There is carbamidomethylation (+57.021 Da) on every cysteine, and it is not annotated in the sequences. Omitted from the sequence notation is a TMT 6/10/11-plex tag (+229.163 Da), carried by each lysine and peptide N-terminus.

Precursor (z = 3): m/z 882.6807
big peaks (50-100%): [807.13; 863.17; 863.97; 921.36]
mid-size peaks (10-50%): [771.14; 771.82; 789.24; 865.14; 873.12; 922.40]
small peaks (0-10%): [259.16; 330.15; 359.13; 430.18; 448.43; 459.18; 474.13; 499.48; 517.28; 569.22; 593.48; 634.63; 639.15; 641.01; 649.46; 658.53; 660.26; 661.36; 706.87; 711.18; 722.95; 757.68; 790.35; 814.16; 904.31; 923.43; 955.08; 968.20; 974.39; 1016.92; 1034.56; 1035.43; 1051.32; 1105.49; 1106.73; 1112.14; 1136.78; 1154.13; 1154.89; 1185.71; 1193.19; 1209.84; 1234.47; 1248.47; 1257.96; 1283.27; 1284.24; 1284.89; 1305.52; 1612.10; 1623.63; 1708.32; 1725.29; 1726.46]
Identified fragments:
  517.28 b3
  706.87 b10^2+
  771.14 b11^2+
  807.13 b12^2+
  814.16 b13-98^2+
  863.17 b13^2+ or b14-98^2+
  904.31 y7-17
  921.36 y7
  922.40 y7 isotope
  1034.56 y8
  1035.43 y8 isotope
  1105.49 y9
  1193.19 b18^2+
  1248.47 b19-18^2+
  1257.96 b19^2+
Possible sequences:
1) EASPES[Phospho]EDEEEALPCTDWEN (0.75)
2) EAS[Phospho]PESEDEEEALPCTDWEN (0.25)
The peaks do not settle the modification site.
Organism: Homo sapiens

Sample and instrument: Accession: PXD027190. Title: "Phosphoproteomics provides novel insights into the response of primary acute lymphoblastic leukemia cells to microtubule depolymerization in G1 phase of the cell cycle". Origin (species): Homo sapiens. RIPA lysis, FASP trypsin/LysC digestion, TMT10-plex labelling, TiO2 and Fe-NTA phosphopeptide enrichment, basic pH RP fractionation into 18 super-fractions, nanoLC C18, Orbitrap Fusion Lumos SPS-MS3. Sample conditions: strain: ALL-5 primary acute lymphoblastic leukemia cells; material: cells (G1 phase, elutriated); health: acute lymphoblastic leukemia; medium: Iscove's Modified Dulbecco's Medium with supplements; extract: phosphopeptide enriched (TiO2 and Fe-NTA). Protein digestion was performed with trypsin. Source instrument: Orbitrap Fusion Lumos. Fragment masses are of low resolution, good to about 0.5 m/z.